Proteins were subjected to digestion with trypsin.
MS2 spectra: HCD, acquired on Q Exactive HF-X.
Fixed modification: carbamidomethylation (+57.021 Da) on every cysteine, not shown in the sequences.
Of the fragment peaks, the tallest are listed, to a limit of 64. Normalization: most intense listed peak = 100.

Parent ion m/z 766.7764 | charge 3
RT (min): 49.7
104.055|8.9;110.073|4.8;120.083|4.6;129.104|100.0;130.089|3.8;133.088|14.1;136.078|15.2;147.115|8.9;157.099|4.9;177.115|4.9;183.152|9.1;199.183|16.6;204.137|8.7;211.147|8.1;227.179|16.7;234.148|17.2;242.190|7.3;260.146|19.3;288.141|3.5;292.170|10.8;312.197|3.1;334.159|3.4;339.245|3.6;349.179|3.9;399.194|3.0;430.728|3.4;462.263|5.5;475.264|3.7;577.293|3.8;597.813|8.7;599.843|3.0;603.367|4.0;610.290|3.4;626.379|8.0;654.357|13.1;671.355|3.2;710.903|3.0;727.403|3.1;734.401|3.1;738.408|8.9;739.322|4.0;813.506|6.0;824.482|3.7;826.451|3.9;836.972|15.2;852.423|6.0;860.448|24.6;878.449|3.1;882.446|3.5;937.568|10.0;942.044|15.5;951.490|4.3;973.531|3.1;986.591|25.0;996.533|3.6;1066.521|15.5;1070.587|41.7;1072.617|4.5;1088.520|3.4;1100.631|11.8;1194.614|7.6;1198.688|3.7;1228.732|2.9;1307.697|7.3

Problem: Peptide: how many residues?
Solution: It contains 21 residues.

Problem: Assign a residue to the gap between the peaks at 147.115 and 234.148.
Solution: Gap of 87.033 observed, consistent with residue mass 87.032 for serine (S).

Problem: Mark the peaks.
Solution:
ion	m/z
y1	147.115
y2	234.148
y3	349.179
y4	462.263
y5	577.293
y8	860.448
y8 2+	430.728
y9	973.531
y10	1070.587
y11	1198.688
y11 2+	599.843
y15 2+	836.972
y17 2+	942.044
b2	157.099
b3	288.141
b6	626.379
b8	824.482
b9	937.568
b10	1100.631
b11	1228.732
y1-NH3	130.089
a2	129.104
a3	260.146
int. PI-CO	183.152
int. PI	211.147
int. YK	292.170
int. IPT	312.197
int. KPI	339.245
int. PSVD	399.194
int. PTLY	475.264
imm. M	104.055
imm. Y	136.078

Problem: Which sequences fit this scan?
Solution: GVMKPIPTLYKPLPSVDIDSK [confident]
Probably mixed in: LILKDVLEENYGK (2+, m/z 767.44): y2 204.137, b2 227.179, y5 610.290, y7 852.423, y8 951.490, y9 1066.521, y10 1194.614, y11 1307.697